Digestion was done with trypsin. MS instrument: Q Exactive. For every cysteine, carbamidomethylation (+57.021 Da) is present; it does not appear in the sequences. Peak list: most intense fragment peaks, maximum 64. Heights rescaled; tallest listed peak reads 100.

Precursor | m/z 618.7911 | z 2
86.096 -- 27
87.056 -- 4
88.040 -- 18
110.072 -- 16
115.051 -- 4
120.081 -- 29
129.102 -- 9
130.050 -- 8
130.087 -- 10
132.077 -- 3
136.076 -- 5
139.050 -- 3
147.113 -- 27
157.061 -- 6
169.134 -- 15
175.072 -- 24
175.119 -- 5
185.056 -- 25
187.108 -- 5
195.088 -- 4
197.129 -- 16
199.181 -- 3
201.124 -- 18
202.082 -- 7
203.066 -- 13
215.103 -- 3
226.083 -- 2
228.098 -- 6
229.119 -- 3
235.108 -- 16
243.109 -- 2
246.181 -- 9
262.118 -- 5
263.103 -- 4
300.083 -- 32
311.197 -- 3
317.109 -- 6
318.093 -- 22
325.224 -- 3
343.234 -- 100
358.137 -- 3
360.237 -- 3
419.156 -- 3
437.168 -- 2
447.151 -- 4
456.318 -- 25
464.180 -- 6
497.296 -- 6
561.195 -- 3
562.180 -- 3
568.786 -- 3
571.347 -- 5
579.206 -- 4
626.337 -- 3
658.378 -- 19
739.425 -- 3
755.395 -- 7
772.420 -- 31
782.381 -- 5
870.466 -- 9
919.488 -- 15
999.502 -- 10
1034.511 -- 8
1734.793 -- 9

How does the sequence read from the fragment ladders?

The neutral mass of the precursor (m/z 618.7911, 2+) is 1235.568 Da.

y series, read from the C-terminus, beginning at water plus a proton (19.018):
y1 147.113: +128.095 = K
y2 246.181: +99.068 = V
y3 343.234: +97.053 = P
y4 456.318: +113.084 = L/I
y5 571.347: +115.029 = D
y6 658.378: +87.031 = S
y7 772.420: +114.042 = N
y8 919.488: +147.068 = F
y9 1034.511: +115.023 = D
Subtracting the last y ion from MH+: 202.06 = a gap, perhaps A + M, or D + S

b series read N-terminus first; origin at a proton (1.007):
b2 203.066: +202.059 = a gap, perhaps A + M, or D + S
b3 318.093: +115.027 = D
b5 579.206: +261.113 = a gap, perhaps F + N

From these steps alone: (202.059 Da)DFNSDLPVK. Read L as L or I.

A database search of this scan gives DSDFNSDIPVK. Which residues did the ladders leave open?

- DS: calculated 202.059, observed 202.059
Its calculated mass is 1235.567 Da, and the precursor gives 1235.568.

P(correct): 99%
Fragment assignments:
- 147.113: y1
- 246.181: y2
- 343.234: y3
- 456.318: y4
- 571.347: y5
- 658.378: y6
- 772.420: y7
- 919.488: y8
- 1034.511: y9
- 203.066: b2
- 318.093: b3
- 579.206: b5
- 129.102: y1-H2O
- 130.087: y1-NH3
- 325.224: y3-H2O
- 755.395: y7-NH3
- 185.056: b2-H2O
- 300.083: b3-H2O
- 447.151: b4-H2O
- 561.195: b5-H2O
- 562.180: b5-NH3
- 88.040: a1
- 175.072: a2
- 169.134: internal PV-CO
- 197.129: internal PV
- 202.082: internal NS
- 235.108: internal DF-CO
- 262.118: internal FN
- 263.103: internal DF
- 317.109: internal NSD
- 464.180: internal SDFN
- 86.096: L/I immonium
- 87.056: N immonium
- 120.081: F immonium
Probably mixed in: DINQDVLISYGHGDGGGGPTHEMLEHGKR (5+, m/z 618.70): y1 175.119, b2 229.119, y3 360.237, y4 497.296, y5 626.337, y6 739.425, y7 870.466, y8 999.502, y17 1734.793